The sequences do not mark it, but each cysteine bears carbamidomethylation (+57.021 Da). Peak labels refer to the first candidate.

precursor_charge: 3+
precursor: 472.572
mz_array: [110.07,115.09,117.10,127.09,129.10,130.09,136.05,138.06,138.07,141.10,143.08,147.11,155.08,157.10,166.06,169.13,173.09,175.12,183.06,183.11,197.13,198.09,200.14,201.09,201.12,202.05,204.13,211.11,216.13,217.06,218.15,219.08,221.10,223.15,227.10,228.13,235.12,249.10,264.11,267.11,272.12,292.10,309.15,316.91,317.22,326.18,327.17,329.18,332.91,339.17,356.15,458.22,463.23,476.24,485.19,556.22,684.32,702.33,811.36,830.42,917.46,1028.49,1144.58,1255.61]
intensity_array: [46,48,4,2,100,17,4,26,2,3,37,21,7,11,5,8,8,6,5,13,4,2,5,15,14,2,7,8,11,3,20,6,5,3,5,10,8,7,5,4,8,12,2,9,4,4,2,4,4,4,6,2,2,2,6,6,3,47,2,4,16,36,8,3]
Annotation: 115.09 -> a2 | 129.10 -> y1-H2O | 130.09 -> y1-NH3 | 143.08 -> b2 | 147.11 -> y1 | 173.09 -> int AE-CO | 200.14 -> y2-H2O | 201.09 -> int AE | 201.12 -> y2-NH3 | 216.13 -> int SK | 218.15 -> y2 | 227.10 -> int PE | 228.13 -> int VQ | 272.12 -> b3 | 329.18 -> y3-H2O | 356.15 -> int PEE | 458.22 -> y4-H2O | 476.24 -> y4 | 485.19 -> int PEEE | 556.22 -> int PEEEA | 684.32 -> y6-H2O | 702.33 -> y6 | 830.42 -> y7 | 917.46 -> y8 | 1028.49 -> y9-NH3 | 1144.58 -> y10 | 1255.61 -> y11-H2O
Peptide: AAEVQSKPEEEAK
Confidence: 99%
Runners-up: none in contention
PTMs: none
Formula: C59H98N16O24
Matched intensity: 64%
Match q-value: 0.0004
Observed mass: 1414.694 Da
Order not shown by the fragments: V4-Q5, P8-E9

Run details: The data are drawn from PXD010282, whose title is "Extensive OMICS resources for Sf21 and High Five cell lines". Species in the dataset: Spodoptera frugiperda and Trichoplusia ni. Digested with trypsin. Charge deconvolution was applied to those fragments whose charge was readable.